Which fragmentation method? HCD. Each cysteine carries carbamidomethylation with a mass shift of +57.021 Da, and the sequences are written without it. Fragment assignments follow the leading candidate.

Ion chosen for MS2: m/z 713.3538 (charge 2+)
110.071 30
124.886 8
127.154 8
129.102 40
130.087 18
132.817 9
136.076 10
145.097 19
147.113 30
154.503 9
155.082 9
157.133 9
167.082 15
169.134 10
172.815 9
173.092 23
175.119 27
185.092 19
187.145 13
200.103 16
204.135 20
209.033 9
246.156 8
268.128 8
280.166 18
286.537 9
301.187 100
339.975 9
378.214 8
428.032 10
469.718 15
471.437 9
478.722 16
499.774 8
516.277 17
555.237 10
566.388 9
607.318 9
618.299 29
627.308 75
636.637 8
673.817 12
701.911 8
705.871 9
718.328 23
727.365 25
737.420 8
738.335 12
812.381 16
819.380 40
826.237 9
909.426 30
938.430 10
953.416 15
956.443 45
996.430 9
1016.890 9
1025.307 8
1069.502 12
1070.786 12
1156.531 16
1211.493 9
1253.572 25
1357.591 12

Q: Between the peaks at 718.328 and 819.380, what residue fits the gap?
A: The observed gap, 101.052, agrees with the residue mass of threonine (T), 101.048.

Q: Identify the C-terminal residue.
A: K = lysine.

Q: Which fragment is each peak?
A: {"y1 +K": 147.11, "y2 +G": 204.14, "y3 +P": 301.19, "y5 +QS": 516.28, "y7 +SD": 718.33, "y8 +T": 819.38, "y9 +H": 956.44, "y9++": 478.72, "y12++ +PSL": 627.31, "b2 +AT": 173.09, "b6": 607.32, "y1-H2O": 129.10, "y1-NH3": 130.09, "y9-H2O": 938.43, "y9-H2O++": 469.72, "y12-H2O++": 618.30, "b2-H2O": 155.08, "a2": 145.10, "internal PS-H2O": 167.08, "internal PS": 185.09, "H immonium": 110.07}

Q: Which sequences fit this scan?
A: ATPSLHTSDQSPGK [99%]